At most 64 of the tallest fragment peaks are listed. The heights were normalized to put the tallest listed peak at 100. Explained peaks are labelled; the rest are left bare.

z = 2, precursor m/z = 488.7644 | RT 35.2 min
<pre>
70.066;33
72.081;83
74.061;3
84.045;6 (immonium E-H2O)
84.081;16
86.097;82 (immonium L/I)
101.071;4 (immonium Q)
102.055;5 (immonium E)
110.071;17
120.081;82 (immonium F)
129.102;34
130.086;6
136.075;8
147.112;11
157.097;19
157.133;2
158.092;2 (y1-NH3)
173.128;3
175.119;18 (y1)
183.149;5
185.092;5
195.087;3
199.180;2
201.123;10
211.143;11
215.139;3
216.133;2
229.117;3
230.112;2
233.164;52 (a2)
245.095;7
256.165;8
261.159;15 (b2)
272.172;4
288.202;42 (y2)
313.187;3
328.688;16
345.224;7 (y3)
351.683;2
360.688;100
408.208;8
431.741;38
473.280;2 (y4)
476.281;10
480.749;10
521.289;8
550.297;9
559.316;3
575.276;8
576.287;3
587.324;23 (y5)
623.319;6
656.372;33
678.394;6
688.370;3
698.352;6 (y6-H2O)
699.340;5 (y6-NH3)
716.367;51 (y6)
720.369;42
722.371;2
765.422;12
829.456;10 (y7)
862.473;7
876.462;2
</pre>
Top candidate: FLENQGIR - 99%
Modifications: none | Calculated mass: 975.5138 Da | Precursor error: +0.5 ppm | Matched intensity: 40% | Neutral mass: 975.514 Da

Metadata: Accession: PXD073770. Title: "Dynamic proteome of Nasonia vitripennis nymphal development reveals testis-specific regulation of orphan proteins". In terms of species, the sample is from Nasonia vitripennis. The digest was prepared with trypsin. The mass spectrometer used for acquisition was Q Exactive HF.